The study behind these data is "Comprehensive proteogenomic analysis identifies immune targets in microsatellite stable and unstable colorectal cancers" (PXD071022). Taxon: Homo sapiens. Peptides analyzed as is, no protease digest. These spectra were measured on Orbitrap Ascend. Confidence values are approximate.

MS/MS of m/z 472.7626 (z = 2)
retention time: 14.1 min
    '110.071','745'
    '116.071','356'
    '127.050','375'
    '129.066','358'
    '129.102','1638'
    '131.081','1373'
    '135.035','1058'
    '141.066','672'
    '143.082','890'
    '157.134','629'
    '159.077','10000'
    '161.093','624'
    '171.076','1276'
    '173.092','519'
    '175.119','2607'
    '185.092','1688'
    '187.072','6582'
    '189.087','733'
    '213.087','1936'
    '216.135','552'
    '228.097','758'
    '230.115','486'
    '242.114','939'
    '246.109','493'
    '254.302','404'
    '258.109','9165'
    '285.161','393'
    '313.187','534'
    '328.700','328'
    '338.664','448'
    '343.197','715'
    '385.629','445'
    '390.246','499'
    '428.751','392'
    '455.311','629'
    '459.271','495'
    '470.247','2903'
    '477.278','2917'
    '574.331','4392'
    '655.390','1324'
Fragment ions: 175.119 = y1 +R | 390.246 = y3 +KS | 477.278 = y4 +S | 574.331 = y5 +P | 187.072 = b2 +DA | 258.109 = b3 +A | 459.271 = y4-H2O | 159.077 = a2 | 230.115 = a3 | 143.082 = internal-AA | 185.092 = internal-PS | 216.135 = internal-SK | 313.187 = internal-PSK
Call: DAAIPSKSR 0.99
Elemental formula: C39H69N13O14 | Monoisotopic mass: 943.5087 Da | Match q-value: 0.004 | Species: Homo sapiens